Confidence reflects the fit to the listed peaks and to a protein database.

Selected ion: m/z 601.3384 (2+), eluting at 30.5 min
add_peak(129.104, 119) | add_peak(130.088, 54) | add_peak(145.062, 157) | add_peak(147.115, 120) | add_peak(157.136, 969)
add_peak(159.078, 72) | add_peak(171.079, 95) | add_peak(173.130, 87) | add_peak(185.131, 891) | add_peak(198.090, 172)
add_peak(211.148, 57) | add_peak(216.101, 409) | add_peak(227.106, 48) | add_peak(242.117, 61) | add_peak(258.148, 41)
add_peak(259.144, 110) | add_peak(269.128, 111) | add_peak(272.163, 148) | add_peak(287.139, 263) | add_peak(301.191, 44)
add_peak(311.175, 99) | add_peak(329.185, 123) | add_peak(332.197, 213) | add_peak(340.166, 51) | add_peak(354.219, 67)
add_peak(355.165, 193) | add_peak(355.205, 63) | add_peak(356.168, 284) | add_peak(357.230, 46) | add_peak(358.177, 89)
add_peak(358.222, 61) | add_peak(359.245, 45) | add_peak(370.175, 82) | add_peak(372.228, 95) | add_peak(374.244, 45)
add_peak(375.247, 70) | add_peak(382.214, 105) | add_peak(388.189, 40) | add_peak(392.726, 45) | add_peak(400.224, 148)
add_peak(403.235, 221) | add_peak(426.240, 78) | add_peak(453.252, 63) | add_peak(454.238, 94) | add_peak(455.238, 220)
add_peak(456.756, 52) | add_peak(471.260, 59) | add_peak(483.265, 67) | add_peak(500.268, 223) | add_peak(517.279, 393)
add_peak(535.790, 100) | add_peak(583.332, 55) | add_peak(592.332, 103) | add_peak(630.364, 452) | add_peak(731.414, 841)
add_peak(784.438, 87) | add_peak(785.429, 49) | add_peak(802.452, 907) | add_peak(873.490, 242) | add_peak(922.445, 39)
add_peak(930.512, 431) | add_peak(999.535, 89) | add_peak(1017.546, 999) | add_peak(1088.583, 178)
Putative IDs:
1) LASGAATLNAGQK 0.99
PTMs: none | Calculated monoisotopic mass: 1200.6463 Da | Precursor error: +13.3 ppm | Matched intensity: 81% | Bonds covered: 11 of 12 | Neutral mass: 1200.662 Da
Peak identities: y1 at 147.12; y3 at 332.20; y4 at 403.24; y5 at 517.28; y6 at 630.36; y7 at 731.41; y8 at 802.45; y9 at 873.49; y10 at 930.51; y11 at 1017.55; y12 at 1088.58; b2 at 185.13; b3 at 272.16; b4 at 329.19; b5 at 400.22; b6 at 471.26; y1-H2O at 129.10; y1-NH3 at 130.09; y2-NH3 at 258.15; y8-H2O at 784.44; y8-NH3 at 785.43; y8-H2O++ at 392.73; y10-H2O++ at 456.76; y11-H2O at 999.54; y11-H2O++ at 500.27; y12-H2O++ at 535.79; b4-H2O at 311.18; b5-H2O at 382.21; b6-H2O at 453.25; a2 at 157.14; a4 at 301.19; a5 at 372.23; precursor-H2O++ at 592.33; int(SG) at 145.06; int(AS) at 159.08; int(ASG-H2O) at 198.09; int(ASG) at 216.10; int(ASGA) at 287.14

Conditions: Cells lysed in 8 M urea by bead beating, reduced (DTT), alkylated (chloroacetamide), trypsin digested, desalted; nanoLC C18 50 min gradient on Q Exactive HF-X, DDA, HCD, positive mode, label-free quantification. Sample details: material: bacterial cells; medium: meat simulation medium; time: exponential growth phase. The digest was prepared with trypsin. Spectra were acquired by HCD fragmentation; the instrument was Q Exactive HF-X.